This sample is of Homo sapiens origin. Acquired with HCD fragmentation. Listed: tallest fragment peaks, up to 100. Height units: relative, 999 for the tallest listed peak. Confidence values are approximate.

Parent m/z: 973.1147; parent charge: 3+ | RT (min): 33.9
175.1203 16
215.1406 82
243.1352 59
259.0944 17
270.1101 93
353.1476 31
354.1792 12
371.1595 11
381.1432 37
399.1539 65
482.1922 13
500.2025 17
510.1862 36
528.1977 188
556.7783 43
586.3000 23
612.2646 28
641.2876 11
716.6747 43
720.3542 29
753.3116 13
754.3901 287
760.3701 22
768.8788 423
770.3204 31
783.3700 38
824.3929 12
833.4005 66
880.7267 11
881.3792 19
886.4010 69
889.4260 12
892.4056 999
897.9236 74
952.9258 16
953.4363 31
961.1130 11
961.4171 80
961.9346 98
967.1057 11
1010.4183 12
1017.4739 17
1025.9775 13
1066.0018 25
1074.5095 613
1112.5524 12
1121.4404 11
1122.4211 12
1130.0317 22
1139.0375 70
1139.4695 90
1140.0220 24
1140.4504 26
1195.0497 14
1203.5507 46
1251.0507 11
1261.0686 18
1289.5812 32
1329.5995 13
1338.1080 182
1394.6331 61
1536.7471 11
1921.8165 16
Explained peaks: 175.12 (y1 +R), 586.30 (y5), 754.39 (y7 +PA), 1112.55 (y10 +SRD), 556.78 (y10^2+), 720.35 (y13^2+ +PTE), 1536.75 (y14 +P), 768.88 (y14^2+), 833.40 (y15^2+ +E), 897.92 (y16^2+ +E), 1025.98 (y18^2+ +QQ), 1074.51 (y19^2+ +P), 1139.04 (y20^2+ +E), 1203.55 (y21^2+ +E), 1261.07 (y22^2+ +D), 1289.58 (y23^2+ +G), 1338.11 (y24^2+ +P), 892.41 (y24^3+), 243.14 (b2 +LE), 641.29 (b6), 770.32 (b7 +E), 760.37 (y14-17^2+), 824.39 (y15-18^2+), 953.44 (y17-17^2+), 1017.47 (y18-17^2+), 1066.00 (y19-17^2+), 1130.03 (y20-18^2+), 1195.05 (y21-17^2+), 1329.60 (y24-17^2+), 215.14 (a2), 967.11 (precursor-18^3+), 259.09 (EE internal), 270.11 (PGD internal), 354.18 (PQQ internal), 399.15 (EPGD internal), 528.20 (PGDEE internal), 612.26 (PQQEE internal)
Top hit: LEPGDEEPQQEEPPTESRDPAPGQER, 0.99
Mods: none; Calculated mass: 2916.3010 Da; Mass error: +7.3 ppm; Backbone bonds with an ion: 15 of 25; Precursor neutral mass: 2916.322 Da